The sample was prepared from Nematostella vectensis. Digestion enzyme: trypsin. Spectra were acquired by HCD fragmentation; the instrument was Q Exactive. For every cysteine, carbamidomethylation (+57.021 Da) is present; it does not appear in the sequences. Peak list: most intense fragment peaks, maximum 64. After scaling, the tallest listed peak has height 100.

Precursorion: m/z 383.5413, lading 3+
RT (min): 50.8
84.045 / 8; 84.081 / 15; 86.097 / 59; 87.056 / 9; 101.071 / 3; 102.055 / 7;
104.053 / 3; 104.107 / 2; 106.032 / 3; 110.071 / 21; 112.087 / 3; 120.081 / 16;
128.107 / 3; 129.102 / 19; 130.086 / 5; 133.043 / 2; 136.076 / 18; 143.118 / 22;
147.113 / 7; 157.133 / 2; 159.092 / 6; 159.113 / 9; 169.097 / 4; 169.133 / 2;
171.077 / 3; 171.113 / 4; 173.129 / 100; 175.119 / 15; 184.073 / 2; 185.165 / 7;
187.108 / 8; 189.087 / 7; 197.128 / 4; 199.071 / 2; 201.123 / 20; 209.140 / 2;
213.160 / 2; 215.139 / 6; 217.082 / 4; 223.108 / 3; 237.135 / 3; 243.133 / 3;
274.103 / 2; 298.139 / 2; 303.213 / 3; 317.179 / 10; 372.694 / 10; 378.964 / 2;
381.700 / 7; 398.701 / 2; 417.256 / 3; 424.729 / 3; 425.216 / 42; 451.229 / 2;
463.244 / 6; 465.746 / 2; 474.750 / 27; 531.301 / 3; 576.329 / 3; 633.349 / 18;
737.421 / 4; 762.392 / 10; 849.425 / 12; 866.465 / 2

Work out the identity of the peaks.
175.119 -> y1 | 303.213 -> y2 | 463.244 -> y3 | 576.329 -> y4 | 633.349 -> y5 | 317.179 -> y5++ | 762.392 -> y6 | 381.700 -> y6++ | 849.425 -> y7 | 425.216 -> y7++ | 474.750 -> y8++ | 201.123 -> b2 | 372.694 -> y6-H2O++ | 465.746 -> y8-H2O++ | 173.129 -> a2 | 143.118 -> internal-GL-CO | 159.113 -> internal-VS-CO | 169.097 -> internal-VS-H2O | 171.113 -> internal-GL | 185.165 -> internal-LV-CO | 187.108 -> internal-VS | 189.087 -> internal-SE-CO | 199.071 -> internal-SE-H2O | 213.160 -> internal-LV | 217.082 -> internal-SE | 274.103 -> internal-SEG | 84.045 -> E-H2O immonium | 84.081 -> K-NH3 immonium | 86.097 -> L/I immonium | 102.055 -> E immonium | 112.087 -> R-NH3 immonium | 133.043 -> C(cam) immonium

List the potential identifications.
SLVSEGLCKR (99%)

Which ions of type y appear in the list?
y1, y2, y3, y4, y5, y6, y7 and y8.